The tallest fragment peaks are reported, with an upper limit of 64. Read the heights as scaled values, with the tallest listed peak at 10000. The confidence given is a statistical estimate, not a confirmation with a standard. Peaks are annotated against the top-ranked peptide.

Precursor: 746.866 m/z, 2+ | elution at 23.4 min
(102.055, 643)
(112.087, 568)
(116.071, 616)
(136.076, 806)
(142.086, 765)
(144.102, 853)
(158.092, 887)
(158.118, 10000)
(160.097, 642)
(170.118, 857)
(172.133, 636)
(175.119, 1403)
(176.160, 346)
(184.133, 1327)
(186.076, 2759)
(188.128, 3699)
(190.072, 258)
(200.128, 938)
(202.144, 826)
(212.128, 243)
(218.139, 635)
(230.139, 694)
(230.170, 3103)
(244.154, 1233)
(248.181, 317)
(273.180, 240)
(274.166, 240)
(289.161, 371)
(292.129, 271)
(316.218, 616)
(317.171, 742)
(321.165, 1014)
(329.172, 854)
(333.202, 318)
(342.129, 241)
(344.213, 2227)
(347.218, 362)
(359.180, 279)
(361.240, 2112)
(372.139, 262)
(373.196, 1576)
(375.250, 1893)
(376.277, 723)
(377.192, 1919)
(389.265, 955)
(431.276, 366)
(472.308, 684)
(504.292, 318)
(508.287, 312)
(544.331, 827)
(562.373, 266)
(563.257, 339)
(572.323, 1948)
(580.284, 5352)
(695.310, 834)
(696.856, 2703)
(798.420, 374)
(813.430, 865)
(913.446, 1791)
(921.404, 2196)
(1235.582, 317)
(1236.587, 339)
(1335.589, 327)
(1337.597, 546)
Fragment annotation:
175.119  y1 +R
289.161  y3 +GG
580.284  y5 +YQ
695.310  y6 +D
921.404  y8 +PE
344.213  b1 +[TMT6plex]-N
572.323  b2 +K[Succinyl]
798.420  b4 +PE
913.446  b5 +D
158.092  y1-17
563.257  y5-17
316.218  a1
544.331  a2
342.129  int. PED
102.055  imm(E)
112.087  imm(R-17)
136.076  imm(Y)
230.170  intact tag
Peptide call: [TMT6plex]-NK[Succinyl]PEDYQGGR (confidence 90%)
Share of listed intensity explained: 34% | Backbone bonds with an ion: 6 of 9 | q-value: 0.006 | Order not shown by the fragments: P3-E4, Y6-Q7

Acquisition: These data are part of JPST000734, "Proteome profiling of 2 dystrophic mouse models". The origin of the sample is Mus musculus. Conditions of this sample: strain: C57BL/6 background; material: tibialis anterior muscle; health: mixed: healthy and Duchenne muscular dystrophy models; time: 16 weeks of age; multiplexed genotypes: wild type, mdx, mdx52 (3 mice each); fraction: IEF fraction 23. Cleavage enzyme: trypsin. Mass spectrometer Q Exactive, fragmentation HCD.